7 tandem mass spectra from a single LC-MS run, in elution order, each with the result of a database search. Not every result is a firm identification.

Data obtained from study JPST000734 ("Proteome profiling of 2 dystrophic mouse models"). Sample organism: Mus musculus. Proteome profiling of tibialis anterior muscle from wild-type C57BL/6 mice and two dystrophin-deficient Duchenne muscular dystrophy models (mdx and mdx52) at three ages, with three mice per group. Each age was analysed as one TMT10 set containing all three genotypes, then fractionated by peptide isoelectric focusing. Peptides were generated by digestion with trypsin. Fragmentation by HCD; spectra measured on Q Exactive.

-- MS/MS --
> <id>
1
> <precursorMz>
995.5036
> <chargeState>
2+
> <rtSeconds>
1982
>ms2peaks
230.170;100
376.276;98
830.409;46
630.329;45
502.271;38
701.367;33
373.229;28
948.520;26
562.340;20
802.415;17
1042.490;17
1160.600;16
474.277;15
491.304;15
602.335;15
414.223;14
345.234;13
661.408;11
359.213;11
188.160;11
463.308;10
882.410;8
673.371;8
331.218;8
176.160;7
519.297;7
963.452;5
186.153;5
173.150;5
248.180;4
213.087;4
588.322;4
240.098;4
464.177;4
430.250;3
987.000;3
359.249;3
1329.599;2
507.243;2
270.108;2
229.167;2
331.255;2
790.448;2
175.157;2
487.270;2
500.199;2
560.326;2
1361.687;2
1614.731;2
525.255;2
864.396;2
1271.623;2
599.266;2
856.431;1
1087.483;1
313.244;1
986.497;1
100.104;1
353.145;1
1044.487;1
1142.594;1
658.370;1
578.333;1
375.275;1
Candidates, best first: {"(tmt)-E(me)EQAEPDGTEVADK(tmt)": "55%", "(tmt)-EE(me)QAEPDGTEVADK(tmt)": "35%"}
The doubt is over which residue is modified.
Measured neutral mass: 1988.993 Da
Fragment ions (first sequence): y1 +K(tmt) = 376.276; y2 +D = 491.304; y3 +A = 562.340; y4 +V = 661.408; y5 +E = 790.448; y7 +GT = 948.520; y9 +PD = 1160.600; b1 +(tmt)-E(me) = 373.229; b2 +E = 502.271; b3 +Q = 630.329; b4 +A = 701.367; b5 +E = 830.409; b7 +PD = 1042.490; b10 +GTE = 1329.599; b13 +VAD = 1614.731; y1-NH3 = 359.249; y9-H2O = 1142.594; y10-H2O = 1271.623; a1 = 345.234; a2 = 474.277; a3 = 602.335; a4 = 673.371; a5 = 802.415; precursor-H2O²⁺ = 986.497; int(PD) = 213.087; int(PDG) = 270.108; int(PDGTE) = 500.199; int(PDGTEV) = 599.266; whole tag = 230.170; precursor-H2O²⁺ iso1 = 987.000

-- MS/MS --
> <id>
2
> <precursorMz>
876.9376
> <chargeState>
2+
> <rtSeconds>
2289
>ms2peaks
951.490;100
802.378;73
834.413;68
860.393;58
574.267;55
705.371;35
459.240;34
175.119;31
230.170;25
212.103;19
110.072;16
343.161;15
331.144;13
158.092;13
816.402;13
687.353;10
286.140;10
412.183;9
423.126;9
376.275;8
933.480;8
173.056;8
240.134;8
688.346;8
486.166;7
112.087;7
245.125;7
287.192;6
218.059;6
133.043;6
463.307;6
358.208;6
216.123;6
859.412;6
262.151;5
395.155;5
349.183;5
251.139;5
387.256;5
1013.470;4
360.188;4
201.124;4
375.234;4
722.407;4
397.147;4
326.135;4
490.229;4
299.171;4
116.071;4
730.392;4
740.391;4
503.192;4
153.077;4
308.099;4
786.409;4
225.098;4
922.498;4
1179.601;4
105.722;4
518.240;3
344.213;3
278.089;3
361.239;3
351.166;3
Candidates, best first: no confident match
Measured neutral mass: 1751.861 Da

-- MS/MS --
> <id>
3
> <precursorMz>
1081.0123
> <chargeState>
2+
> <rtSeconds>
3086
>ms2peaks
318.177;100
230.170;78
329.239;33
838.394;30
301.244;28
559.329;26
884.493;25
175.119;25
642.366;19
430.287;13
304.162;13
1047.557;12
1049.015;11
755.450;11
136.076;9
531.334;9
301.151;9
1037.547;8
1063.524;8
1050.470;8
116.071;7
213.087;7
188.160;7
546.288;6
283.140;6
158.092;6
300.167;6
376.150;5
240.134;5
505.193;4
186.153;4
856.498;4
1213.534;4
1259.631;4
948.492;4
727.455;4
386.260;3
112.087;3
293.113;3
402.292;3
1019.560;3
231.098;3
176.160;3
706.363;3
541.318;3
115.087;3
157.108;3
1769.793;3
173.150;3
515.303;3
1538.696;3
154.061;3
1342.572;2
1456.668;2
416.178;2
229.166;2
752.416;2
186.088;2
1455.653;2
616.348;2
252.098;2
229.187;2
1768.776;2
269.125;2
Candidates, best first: {"(tmt)-VTEM(ox)LEYPDYELDE(me)R": "90%"}
PTMs: a TMT 6/10/11-plex tag on the N-terminus, oxidation on M4 and methylation on E14; Monoisotopic mass: 2160.0136 Da; Bond coverage: 11 of 14; Measured neutral mass: 2160.010 Da; Stretches of unproven order: P8-D9, Y10-E11, L12-D13
Fragment ions: y1 +R = 175.119; y2 +E(me) = 318.177; y4 +LD = 546.288; y6 +YE = 838.394; y8 +PD = 1050.470; y9 +Y = 1213.534; y10 +E = 1342.572; y11 +L = 1455.653; b1 +(tmt)-V = 329.239; b2 +T = 430.287; b3 +E = 559.329; b4 +M(ox) = 706.363; b6 +LE = 948.492; y1-H2O = 157.108; y1-NH3 = 158.092; y2-H2O = 300.167; y2-NH3 = 301.151; y3-NH3 = 416.178; y12-CH4SO = 1538.696; b3-H2O = 541.318; b4-CH4SO = 642.366; b5-CH4SO = 755.450; b6-CH4SO = 884.493; b7-CH4SO = 1047.557; b9-CH4SO = 1259.631; a1 = 301.244; a2 = 402.292; a3 = 531.334; precursor-CH4SO²⁺ = 1049.015; int(PD) = 213.087; int(TE) = 231.098; int(EY) = 293.113; int(YPD) = 376.150; int(EYPD) = 505.193; R-NH3 immonium = 112.087; Y immonium = 136.076; whole tag = 230.170; y11 iso1 = 1456.668

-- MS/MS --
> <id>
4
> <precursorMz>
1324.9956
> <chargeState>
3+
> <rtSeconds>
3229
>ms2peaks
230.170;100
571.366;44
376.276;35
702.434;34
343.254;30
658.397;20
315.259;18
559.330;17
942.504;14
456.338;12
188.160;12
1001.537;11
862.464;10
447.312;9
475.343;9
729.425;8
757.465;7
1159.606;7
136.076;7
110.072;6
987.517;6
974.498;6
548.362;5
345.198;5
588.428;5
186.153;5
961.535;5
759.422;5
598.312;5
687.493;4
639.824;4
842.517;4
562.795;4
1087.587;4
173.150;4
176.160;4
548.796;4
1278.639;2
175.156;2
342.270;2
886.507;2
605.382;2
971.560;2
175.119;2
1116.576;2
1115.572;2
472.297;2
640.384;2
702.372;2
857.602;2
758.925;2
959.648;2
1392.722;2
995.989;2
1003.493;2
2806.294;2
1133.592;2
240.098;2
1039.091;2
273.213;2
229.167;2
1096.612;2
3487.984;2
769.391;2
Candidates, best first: {"(tmt)-ILDSVEDNYIVLNK(tmt)DDNEEC(cam)GDVC(cam)PGTAK(tmt) isolated at M+3": "80%", "(tmt)-ILDSVEDNYIVLN(deam)K(tmt)DDNEEC(cam)GDVC(cam)PGTAK(tmt) isolated at M+2": "10%", "(tmt)-ILDSVEDNYIVLNK(tmt)DDN(deam)EEC(cam)GDVC(cam)PGTAK(tmt) isolated at M+2": "10%"}
The extra dalton could be deamidation or an isotope peak.
Measured neutral mass: 3971.965 Da (M+3 peak)
Fragment ions (first sequence): y1 +K(tmt) = 376.276; y2 +A = 447.312; y3 +T = 548.362; y4 +G = 605.382; y5 +P = 702.434; y6 +C(cam) = 862.464; y7 +V = 961.535; y9 +GD = 1133.592; b1 +(tmt)-I = 343.254; b2 +L = 456.338; b3 +D = 571.366; b4 +S = 658.397; b5 +V = 757.465; b6 +E = 886.507; b7 +D = 1001.537; b8 +N = 1115.572; b9 +Y = 1278.639; b4-H2O = 640.384; a1 = 315.259; a8 = 1087.587; Y immonium = 136.076; whole tag = 230.170; b8 iso1 = 1116.576

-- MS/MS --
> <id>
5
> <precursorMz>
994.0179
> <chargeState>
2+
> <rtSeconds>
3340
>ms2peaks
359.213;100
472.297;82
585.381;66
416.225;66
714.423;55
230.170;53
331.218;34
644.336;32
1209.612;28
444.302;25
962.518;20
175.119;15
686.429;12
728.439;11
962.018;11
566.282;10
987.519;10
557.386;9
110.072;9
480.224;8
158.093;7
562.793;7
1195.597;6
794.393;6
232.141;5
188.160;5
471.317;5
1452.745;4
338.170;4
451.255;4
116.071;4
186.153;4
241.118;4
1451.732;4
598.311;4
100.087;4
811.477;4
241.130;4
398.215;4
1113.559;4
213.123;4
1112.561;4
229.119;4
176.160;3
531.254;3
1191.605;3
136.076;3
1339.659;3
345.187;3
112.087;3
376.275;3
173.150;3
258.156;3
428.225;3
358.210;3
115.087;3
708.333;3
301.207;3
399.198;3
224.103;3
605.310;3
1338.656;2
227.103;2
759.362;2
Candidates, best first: {"(tmt)-EILEPPE(me)IDLDASM(ox)R": "70%", "(tmt)-EILEPPEID(me)LDASM(ox)R": "15%"}
The doubt is over which residue is modified.
Measured neutral mass: 1986.021 Da
Fragment ions (first sequence): y1 +R = 175.119; y4 +ASM(ox) = 480.224; y6 +LD = 708.333; b1 +(tmt)-E = 359.213; b2 +I = 472.297; b3 +L = 585.381; b4 +E = 714.423; b5 +P = 811.477; y1-NH3 = 158.093; y2-CH4SO = 258.156; y3-CH4SO = 345.187; y4-CH4SO = 416.225; y6-CH4SO = 644.336; y7-CH4SO = 759.362; y9-H2O²⁺ = 531.254; y10-CH4SO = 1112.561; y11-CH4SO = 1209.612; y12-CH4SO = 1338.656; y13-CH4SO = 1451.732; a1 = 331.218; a2 = 444.302; a3 = 557.386; a4 = 686.429; precursor-CH4SO²⁺ = 962.018; int(PE(me)-CO) = 213.123; int(EP) = 227.103; int(ID) = 229.119; int(PE(me)) = 241.118; int(PPE(me)) = 338.170; int(PPE(me)I) = 451.255; int(PPE(me)ID) = 566.282; R-NH3 immonium = 112.087; whole tag = 230.170; precursor-CH4SO²⁺ iso1 = 962.518; y10-CH4SO iso1 = 1113.559; y12-CH4SO iso1 = 1339.659; y13-CH4SO iso1 = 1452.745

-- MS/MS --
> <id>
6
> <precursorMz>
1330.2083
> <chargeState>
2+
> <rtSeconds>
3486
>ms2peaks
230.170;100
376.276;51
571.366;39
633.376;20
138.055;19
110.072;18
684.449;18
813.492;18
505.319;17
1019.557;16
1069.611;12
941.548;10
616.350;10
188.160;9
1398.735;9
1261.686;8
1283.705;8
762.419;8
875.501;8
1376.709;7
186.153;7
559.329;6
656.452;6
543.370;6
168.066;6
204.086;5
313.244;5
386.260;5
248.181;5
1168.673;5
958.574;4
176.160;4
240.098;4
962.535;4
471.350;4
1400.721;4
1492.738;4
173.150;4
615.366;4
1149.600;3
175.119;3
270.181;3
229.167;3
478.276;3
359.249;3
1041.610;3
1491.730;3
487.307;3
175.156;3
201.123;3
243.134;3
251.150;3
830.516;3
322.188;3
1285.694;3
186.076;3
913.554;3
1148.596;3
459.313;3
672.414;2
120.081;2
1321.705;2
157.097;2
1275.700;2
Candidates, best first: {"(tmt)-IK(succ)LEQQVDDLEGSLEQEK(tmt)": "90%"}
PTMs: a TMT 6/10/11-plex tag on the N-terminus, succinylation on K2 and a TMT 6/10/11-plex tag on K18; Monoisotopic mass: 2658.4006 Da; Bond coverage: 16 of 17; Measured neutral mass: 2658.402 Da; Stretches of unproven order: I1-K2
Fragment ions: y1 +K(tmt) = 376.276; y2 +E = 505.319; y3 +Q = 633.376; y4 +E = 762.419; y5 +L = 875.501; y6 +S = 962.535; y7 +G = 1019.557; y8 +E = 1148.596; y9 +L = 1261.686; y10 +D = 1376.709; y11 +D = 1491.730; b2 +(tmt)-IK(succ) = 571.366; b3 +L = 684.449; b4 +E = 813.492; b5 +Q = 941.548; b6 +Q = 1069.611; b7 +V = 1168.673; b8 +D = 1283.705; b9 +D = 1398.735; y1-NH3 = 359.249; y2-H2O = 487.307; y3-H2O = 615.366; y3-NH3 = 616.350; a2 = 543.370; a3 = 656.452; a5 = 913.554; a6 = 1041.610; precursor-NH3²⁺ = 1321.705; int(SL) = 201.123; int(LE) = 243.134; whole tag = 230.170; y8 iso1 = 1149.600; y11 iso1 = 1492.738

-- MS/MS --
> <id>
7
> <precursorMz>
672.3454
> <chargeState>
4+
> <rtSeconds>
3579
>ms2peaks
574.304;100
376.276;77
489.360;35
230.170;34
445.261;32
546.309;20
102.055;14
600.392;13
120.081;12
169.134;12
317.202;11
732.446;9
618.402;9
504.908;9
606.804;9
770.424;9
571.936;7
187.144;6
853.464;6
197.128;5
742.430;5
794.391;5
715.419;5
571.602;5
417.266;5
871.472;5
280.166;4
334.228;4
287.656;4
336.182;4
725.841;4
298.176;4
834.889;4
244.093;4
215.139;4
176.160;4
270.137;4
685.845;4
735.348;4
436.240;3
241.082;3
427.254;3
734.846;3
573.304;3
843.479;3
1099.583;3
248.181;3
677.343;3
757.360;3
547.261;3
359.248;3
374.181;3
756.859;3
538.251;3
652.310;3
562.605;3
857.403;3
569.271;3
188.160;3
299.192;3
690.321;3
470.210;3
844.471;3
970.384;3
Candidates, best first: {"(tmt)-SQEPVTLDFLDAELENEIK(tmt) and a calcium ion in place of two protons (+37.947 Da), position not fixed by the fragments": "90%"}
Measured neutral mass: 2685.352 Da
Fragment ions: y1 +K(tmt) = 376.276; y2 +I = 489.360; y3 +E = 618.402; y4 +N = 732.446; y11²⁺ = 794.391; b1 +(tmt)-S = 317.202; b2 +Q = 445.261; b3 +E = 574.304; b5 +PV = 770.424; b6 +T = 871.472; b8 +LD = 1099.583; y1-NH3 = 359.248; y3-H2O = 600.392; y4-NH3 = 715.419; y5-H2O = 843.479; b2-H2O = 427.254; b6-H2O = 853.464; a2 = 417.266; a3 = 546.309; a5 = 742.430; int(PV-CO) = 169.134; int(TL-CO) = 187.144; int(PV) = 197.128; int(TL) = 215.139; int(EN) = 244.093; int(PVT-H2O) = 280.166; int(PVT) = 298.176; E immonium = 102.055; F immonium = 120.081; whole tag = 230.170